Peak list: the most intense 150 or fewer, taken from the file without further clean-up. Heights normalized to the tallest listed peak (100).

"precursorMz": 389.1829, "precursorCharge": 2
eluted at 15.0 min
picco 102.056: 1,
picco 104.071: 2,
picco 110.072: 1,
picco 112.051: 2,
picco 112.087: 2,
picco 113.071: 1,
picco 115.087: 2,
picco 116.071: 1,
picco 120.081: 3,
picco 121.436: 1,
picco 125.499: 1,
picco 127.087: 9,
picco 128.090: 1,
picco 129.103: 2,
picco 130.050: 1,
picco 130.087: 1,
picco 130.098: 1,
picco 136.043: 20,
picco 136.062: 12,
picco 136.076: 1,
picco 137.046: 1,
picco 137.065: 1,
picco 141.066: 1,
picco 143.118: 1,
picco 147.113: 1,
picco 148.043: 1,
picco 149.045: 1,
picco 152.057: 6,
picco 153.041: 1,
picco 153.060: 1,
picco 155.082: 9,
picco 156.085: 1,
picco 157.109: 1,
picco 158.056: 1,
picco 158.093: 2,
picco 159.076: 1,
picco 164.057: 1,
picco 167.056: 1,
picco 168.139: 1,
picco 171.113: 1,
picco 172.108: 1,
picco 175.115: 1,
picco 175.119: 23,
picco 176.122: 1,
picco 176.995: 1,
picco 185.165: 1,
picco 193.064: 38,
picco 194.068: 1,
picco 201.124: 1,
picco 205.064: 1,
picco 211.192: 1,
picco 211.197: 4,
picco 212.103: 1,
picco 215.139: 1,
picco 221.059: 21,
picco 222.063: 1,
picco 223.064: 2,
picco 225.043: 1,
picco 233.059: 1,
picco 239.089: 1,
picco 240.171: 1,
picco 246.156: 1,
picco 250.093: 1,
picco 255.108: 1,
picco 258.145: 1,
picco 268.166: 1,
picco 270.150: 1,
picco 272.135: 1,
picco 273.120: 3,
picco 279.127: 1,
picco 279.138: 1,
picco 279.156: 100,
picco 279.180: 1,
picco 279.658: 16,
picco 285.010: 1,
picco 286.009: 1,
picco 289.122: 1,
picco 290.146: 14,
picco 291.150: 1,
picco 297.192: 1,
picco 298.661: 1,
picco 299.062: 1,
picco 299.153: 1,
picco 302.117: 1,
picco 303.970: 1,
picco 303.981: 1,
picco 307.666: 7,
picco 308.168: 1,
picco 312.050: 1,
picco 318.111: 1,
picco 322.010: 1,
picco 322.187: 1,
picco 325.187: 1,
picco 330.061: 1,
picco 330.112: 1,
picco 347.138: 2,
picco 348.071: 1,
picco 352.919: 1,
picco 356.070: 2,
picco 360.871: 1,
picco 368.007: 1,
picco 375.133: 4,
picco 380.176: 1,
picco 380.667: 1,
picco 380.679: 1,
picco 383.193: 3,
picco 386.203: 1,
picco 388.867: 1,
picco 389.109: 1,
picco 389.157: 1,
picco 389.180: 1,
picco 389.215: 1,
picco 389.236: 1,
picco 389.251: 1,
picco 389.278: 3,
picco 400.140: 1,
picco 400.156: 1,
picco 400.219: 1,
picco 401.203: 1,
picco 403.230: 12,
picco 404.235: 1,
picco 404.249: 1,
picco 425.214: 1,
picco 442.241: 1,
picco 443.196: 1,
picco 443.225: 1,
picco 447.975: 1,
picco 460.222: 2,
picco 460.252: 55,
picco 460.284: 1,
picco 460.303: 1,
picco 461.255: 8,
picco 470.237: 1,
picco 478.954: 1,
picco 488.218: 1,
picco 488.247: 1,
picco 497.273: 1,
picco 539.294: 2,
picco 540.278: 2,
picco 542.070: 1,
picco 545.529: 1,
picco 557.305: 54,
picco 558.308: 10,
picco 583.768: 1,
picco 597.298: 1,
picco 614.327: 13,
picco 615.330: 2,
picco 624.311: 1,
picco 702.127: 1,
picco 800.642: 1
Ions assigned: y1 (175.119); y2 (290.146); y3 (403.230); y4 (460.252); y5 (557.305); y5++ (279.156); y6 (614.327); y6++ (307.666); b2 (221.059); b3 (318.111); b4 (375.133); b5 (488.218); y1-H2O (157.109); y1-NH3 (158.093); y2-H2O (272.135); y2-NH3 (273.120); y3-NH3 (386.203); y4-H2O (442.241); y4-NH3 (443.225); y5-H2O (539.294); y5-NH3 (540.278); y5-H2O++ (270.150); y6-NH3 (597.298); y6-H2O++ (298.661); y6-NH3++ (299.153); a1 (136.043); a2 (193.064); a4 (347.138); a5 (460.222); p-H2O++ (380.176); p-NH3++ (380.667); p++ (389.180); GP-CO internal (127.087); GI-CO internal (143.118); GP internal (155.082); GI internal (171.113); GPG internal (212.103); PGI internal (268.166); GPGI internal (325.187); PGID internal (383.193); immonium R-NH3 (112.087); GP-CO internal isotope (128.090); a1 isotope (137.046); GP internal isotope (156.085); y1 isotope (176.122); a2 isotope (194.068); b2 isotope (222.063); y5++ isotope (279.658); y2 isotope (291.150); y6++ isotope (308.168); p-H2O++ isotope (380.679); y3 isotope (404.235); y4 isotope (461.255); y5 isotope (558.308); y6 isotope (615.330)
First choice: M[+31.9898]GPGIDR
ID confidence: 0.90
Modified residues: dioxidation on M1; Neutral mass: 776.351 Da

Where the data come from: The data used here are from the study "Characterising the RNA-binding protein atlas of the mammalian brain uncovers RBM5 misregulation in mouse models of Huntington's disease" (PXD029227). Sampled organism(s): Mus musculus. Experimental condition: material: brain hemisphere dissociated cells; genotype: wild type (R6/2 littermate); treatment: UV cross-linked (254 nm); extract: oligo(dT) pull-down of RNA-bound peptides; method: Q Exactive HF, C18 nanoLC, DDA. Protease: trypsin. Which fragmentation method? HCD.